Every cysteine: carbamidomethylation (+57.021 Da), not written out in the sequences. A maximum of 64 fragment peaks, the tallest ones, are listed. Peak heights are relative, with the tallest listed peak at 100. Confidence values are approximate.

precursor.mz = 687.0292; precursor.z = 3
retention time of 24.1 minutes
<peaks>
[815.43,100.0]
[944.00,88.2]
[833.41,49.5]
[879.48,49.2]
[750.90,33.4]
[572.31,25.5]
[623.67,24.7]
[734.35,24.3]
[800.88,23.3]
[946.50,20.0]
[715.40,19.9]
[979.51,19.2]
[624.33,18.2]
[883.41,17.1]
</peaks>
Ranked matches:
- TAEKEAEERLELSNQLAK | 90%
Mods: none; Chemical formula: C86H147N25O33; Calculated mass: 2058.0593 Da; Explained intensity: 65%; Backbone bonds with an ion: 7 of 17; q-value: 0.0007; Residues whose order the peaks leave open: E7-N14, Q15-K18
Peaks accounted for:
<peaks>
[815.43,100.0] "y14++"
[944.00,88.2] "y16++"
[833.41,49.5] "n/a"
[879.48,49.2] "y15++"
[750.90,33.4] "y13++"
[572.31,25.5] "n/a"
[623.67,24.7] "n/a"
[734.35,24.3] "n/a"
[800.88,23.3] "b14++"
[946.50,20.0] "n/a"
[715.40,19.9] "y12++"
[979.51,19.2] "y17++"
[624.33,18.2] "n/a"
[883.41,17.1] "n/a"
</peaks>

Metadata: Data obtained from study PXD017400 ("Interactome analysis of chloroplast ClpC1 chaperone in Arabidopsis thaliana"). The specimen is from Arabidopsis thaliana. Experimental condition: material: rosette leaf, StrepTactin affinity eluate. Peptides were produced with trypsin as the protease. Instrument = Q Exactive.